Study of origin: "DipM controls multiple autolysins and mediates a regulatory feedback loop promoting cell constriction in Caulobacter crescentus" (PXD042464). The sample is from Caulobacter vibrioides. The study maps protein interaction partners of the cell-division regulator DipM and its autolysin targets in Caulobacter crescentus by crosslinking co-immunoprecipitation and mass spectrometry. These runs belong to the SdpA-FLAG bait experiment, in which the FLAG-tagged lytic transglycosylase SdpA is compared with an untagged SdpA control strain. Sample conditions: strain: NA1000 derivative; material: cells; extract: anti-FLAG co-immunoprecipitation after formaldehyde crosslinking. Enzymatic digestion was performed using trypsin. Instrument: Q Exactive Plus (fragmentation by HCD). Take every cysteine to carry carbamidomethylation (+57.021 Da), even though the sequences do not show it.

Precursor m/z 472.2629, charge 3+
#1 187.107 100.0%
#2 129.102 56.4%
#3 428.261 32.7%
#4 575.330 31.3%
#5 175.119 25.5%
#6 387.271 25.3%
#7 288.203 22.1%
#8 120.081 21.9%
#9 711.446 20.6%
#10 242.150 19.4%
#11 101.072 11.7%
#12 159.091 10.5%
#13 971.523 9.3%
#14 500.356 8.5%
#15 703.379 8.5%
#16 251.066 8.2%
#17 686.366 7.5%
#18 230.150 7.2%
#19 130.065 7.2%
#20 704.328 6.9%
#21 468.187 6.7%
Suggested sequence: DVTKMEPNLVIR
Match confidence: 99%
Not ruled out: nothing close
Modified residues: none; Chemical formula: C61H107N17O19S; Calculated monoisotopic mass: 1413.7650 Da; Error: +1.3 ppm; Explained intensity: 48%; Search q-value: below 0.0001; Protein's organism: Caulobacter vibrioides
Explained peaks: y1 at 175.119 | y2 at 288.203 | y3 at 387.271 | y4 at 500.356 | y6 at 711.446 | b6 at 704.328 | a2 at 187.107 | internal TK at 230.150